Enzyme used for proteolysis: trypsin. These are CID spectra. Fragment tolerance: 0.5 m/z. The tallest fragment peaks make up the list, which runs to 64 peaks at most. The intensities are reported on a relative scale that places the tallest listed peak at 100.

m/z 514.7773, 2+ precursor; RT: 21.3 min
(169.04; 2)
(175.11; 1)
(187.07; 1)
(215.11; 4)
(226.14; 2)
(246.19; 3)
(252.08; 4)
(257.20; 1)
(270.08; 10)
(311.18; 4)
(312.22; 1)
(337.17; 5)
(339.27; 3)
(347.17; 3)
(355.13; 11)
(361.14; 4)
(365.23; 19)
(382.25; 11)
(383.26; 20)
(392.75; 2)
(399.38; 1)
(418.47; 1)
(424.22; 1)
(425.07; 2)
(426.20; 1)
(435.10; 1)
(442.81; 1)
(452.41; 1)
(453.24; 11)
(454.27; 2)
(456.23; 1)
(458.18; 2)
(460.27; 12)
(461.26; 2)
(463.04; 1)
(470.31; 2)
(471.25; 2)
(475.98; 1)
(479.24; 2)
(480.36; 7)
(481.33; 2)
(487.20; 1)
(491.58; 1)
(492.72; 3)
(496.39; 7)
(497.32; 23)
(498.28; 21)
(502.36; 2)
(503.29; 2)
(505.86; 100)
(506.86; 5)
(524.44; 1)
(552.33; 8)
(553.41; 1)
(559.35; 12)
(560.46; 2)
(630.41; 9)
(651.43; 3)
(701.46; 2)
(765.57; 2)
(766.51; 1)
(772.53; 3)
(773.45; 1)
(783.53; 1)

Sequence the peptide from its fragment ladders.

Precursor: m/z 514.7773; charge: 2+; neutral mass: 1027.540 Da.

Start at 19.018 (water plus a proton) and follow the y series from the C-terminus:
y2 246.19: +227.17 = possibly A + R, or K/Q + V, or L/I + N (order not shown)
y3 361.14: +114.95 = D
y4 460.27: +99.13 = V
y5 559.35: +99.08 = V
y6 630.41: +71.06 = A
y7 701.46: +71.05 = A
y8 772.53: +71.07 = A
End of the y ladder to MH+: 256.02 = a mass that would fit K/Q + K/Q

Together the steps give {256.02}AAAVVD{227.17}, with each open stretch written as its mass.

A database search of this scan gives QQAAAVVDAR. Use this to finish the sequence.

256.02 = QQ (calculated 256.117)
227.17 = AR (calculated 227.138)
Its calculated mass is 1027.541 Da, and the precursor gives 1027.540.

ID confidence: high
Interpreted peaks: 246.19 y2, 311.18 b3-NH3, 361.14 y3, 382.25 b4-NH3, 453.24 b5-NH3, 454.27 b5-NH3 iso1, 460.27 y4, 461.26 y4 iso1, 505.86 prec-H2O^2, 552.33 b6-NH3, 553.41 b6-NH3 iso1, 559.35 y5, 560.46 y5 iso1, 630.41 y6, 651.43 b7-NH3, 701.46 y7, 772.53 y8, 773.45 y8 iso1